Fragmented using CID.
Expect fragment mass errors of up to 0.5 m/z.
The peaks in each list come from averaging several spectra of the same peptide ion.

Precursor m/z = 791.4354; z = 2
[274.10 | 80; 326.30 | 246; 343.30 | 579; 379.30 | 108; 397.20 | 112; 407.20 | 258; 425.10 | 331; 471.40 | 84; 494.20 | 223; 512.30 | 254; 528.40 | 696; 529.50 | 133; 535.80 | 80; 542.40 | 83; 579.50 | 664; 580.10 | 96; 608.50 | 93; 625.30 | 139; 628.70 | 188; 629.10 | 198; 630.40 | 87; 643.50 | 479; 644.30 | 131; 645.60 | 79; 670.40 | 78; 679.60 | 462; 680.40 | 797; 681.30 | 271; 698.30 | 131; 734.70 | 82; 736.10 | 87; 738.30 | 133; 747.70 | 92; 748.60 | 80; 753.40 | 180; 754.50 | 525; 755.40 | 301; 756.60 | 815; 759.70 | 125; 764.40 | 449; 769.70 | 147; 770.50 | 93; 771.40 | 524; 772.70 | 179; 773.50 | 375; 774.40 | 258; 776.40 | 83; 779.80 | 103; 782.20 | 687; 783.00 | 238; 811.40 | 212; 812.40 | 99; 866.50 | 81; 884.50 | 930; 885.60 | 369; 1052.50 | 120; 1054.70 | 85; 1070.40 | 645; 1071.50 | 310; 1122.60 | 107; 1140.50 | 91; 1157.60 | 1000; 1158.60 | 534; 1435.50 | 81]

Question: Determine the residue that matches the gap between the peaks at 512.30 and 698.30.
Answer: With a residue mass of 186.08, tryptophan (W) matches the gap of 186.00.

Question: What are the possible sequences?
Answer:
1. Q(pyro)ITVSWLQDGKPVK (secure)

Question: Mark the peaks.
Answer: y10 at 1157.60 | y8 at 884.50 | b6-H2O at 680.40 | y5 at 528.40 | precursor-H2O++ at 782.20 | y10++ at 579.50 | y9 at 1070.40 | y3 at 343.30 | y10 13C at 1158.60 | y7 at 771.40 | y6 at 643.50 | y12++ at 679.60 | y8 13C at 885.60 | b4 at 425.10 | y9 13C at 1071.50 | b4-H2O at 407.20 | b5 at 512.30 | b3 or y3-NH3 at 326.30 | b5-H2O at 494.20 | b7 at 811.40 | y11++ at 629.10 | y7-H2O at 753.40 | y6-H2O at 625.30 | y5 13C at 529.50 | b6 at 698.30 | y9-H2O at 1052.50 | a4 at 397.20 | b7 13C at 812.40 | y13++ at 736.10 | b9 at 1054.70 | y4 at 471.40 | y8-H2O at 866.50 | y9++ at 535.80 | a6 at 670.40

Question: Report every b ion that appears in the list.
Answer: b4, b5, b6, b7 and b9.

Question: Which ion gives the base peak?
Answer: m/z 1157.60 corresponds to y10, i.e. the last 10 residues (SWLQDGKPVK), charge 1+.